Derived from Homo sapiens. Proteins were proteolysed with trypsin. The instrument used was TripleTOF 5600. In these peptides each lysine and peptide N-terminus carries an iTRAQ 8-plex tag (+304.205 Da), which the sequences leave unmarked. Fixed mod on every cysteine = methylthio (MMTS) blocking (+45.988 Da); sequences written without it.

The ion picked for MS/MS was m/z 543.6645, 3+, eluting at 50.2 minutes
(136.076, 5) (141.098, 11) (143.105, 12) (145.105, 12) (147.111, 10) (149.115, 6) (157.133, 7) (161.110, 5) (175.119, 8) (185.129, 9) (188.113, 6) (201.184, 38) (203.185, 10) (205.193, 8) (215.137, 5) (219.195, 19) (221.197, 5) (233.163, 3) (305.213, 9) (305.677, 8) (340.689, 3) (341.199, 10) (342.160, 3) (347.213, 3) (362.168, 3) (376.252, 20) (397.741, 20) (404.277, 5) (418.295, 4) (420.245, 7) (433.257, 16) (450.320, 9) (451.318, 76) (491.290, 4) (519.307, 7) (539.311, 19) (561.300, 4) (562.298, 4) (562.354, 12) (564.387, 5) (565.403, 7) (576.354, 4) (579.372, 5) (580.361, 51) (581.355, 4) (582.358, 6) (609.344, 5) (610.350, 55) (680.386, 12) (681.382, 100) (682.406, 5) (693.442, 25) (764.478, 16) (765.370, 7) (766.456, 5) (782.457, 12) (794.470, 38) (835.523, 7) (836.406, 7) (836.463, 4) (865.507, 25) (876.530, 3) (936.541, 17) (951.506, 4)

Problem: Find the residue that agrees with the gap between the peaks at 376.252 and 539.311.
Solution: With a residue mass of 163.063, tyrosine (Y) matches the gap of 163.059.

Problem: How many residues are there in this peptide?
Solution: The peptide has 10 residues.

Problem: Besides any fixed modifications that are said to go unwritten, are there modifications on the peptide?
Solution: No reportable modification.

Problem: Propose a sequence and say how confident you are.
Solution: AYAALAALEK (firm)

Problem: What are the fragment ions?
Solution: 681.382 (b4); 451.318 (y1); 610.350 (b3); 580.361 (y2); 794.470 (b5); 865.507 (b6); 693.442 (y3); 376.252 (b1); 539.311 (b2); 936.541 (b7); 764.478 (y4); 562.354 (y2-H2O); 185.129 (internal-AL); 305.213 (cleaved tag); 835.523 (y5); 157.133 (internal-AL-CO); 582.358 (a3); 136.076 (imm Y)

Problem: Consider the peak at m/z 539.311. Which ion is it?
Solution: At m/z 539.311: b2, corresponding to the first 2 residues (AY), charge 1+.

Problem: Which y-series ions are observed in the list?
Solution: y1, y2, y3, y4 and y5.

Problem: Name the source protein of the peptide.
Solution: Interleukin enhancer-binding factor 3 (ILF3, Q12906), residues 578 to 587.

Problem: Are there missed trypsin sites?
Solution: Missed cleavages: none.